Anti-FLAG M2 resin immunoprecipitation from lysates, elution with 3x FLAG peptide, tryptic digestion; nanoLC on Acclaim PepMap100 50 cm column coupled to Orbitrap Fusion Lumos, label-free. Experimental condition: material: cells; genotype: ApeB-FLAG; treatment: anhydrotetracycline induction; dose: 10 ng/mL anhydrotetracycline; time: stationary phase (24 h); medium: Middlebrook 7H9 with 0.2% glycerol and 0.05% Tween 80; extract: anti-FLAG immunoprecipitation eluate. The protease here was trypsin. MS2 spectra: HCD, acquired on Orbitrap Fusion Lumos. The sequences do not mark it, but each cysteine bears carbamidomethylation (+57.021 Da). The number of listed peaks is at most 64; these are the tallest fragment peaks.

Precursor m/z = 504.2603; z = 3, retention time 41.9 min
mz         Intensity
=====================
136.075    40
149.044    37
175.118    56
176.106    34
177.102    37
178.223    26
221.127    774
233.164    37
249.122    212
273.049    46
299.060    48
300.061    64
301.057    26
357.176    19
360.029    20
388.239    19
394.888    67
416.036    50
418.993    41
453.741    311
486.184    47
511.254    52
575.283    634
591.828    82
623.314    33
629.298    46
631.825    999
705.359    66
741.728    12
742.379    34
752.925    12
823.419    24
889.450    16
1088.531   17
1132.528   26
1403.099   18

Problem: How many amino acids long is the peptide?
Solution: Number of residues: 13.

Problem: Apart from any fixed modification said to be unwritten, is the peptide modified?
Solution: No modifications to list.

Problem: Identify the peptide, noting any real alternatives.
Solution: TFIGADFIEEGRR (0.99)

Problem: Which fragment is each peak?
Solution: 175.118 [y1] | 221.127 [a2] | 249.122 [b2] | 357.176 [int IGAD] | 388.239 [y3] | 453.741 [y7++] | 511.254 [y8++] | 575.283 [y10++] | 623.314 [y11-NH3++] | 629.298 [y5-NH3] | 631.825 [y11++] | 705.359 [y12++] | 742.379 [y6-NH3] | 889.450 [y7-NH3] | 1132.528 [y10-NH3]

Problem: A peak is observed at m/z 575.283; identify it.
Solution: m/z 575.283 is labelled y10++, which refers to the last 10 residues (GADFIEEGRR), charge 2+.

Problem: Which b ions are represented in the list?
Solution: b2.